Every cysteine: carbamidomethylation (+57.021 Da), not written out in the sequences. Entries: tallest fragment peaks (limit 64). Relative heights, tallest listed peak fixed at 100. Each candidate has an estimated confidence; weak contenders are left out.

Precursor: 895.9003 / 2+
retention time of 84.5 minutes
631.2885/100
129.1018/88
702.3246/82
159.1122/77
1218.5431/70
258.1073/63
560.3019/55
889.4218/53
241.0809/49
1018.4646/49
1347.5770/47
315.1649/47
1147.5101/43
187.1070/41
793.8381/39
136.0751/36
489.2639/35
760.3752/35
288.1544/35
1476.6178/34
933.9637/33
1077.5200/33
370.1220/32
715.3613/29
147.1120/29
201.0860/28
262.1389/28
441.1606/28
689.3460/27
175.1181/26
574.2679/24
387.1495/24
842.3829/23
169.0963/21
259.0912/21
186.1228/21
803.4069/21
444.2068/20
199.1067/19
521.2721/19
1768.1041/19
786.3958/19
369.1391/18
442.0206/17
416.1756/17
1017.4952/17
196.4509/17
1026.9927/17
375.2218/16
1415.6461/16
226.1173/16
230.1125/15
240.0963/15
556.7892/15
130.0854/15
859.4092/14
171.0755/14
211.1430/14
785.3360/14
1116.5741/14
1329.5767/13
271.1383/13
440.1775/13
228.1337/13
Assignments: y1 (147.11), y2 (262.14), y3 (375.22), y4 (489.26), y5 (560.30), y6 (689.35), y7 (760.38), y8 (889.42), y9 (1018.46), y10 (1147.51), y11 (1218.54), y12 (1347.58), y13 (1476.62), b2 (187.11), b3 (315.16), b4 (444.21), y1-H2O (129.10), y1-NH3 (130.09), y12-H2O (1329.58), y14-H2O 2+ (793.84), b2-H2O (169.10), a2 (159.11), internal EA (201.09), internal VQ (228.13), internal QE-CO (230.11), internal QE-H2O (240.10), internal EE-H2O (241.08), internal QE (258.11), internal EE (259.09), internal QEE-H2O (369.14), internal QEE (387.15)
Suggested sequence: SVQEEAEEEAEANLDK
Confidence in the match: confident
Modifications: none
Chemical formula: C72H115N19O34
Monoisotopic mass: 1789.7854 Da
Protein match: Intersectin 1 (ITSN1, A0A671WMD2)
Taxon: Sparus aurata
Observed mass: 1789.786 Da
Stretches of unproven order: S1-V2

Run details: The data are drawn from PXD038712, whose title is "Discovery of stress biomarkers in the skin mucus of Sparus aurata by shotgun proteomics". Taxon: Sparus aurata. The sample: material: skin mucus; treatment: repeated net-handling. The sample was digested using trypsin. Note that the instrument was Q Exactive.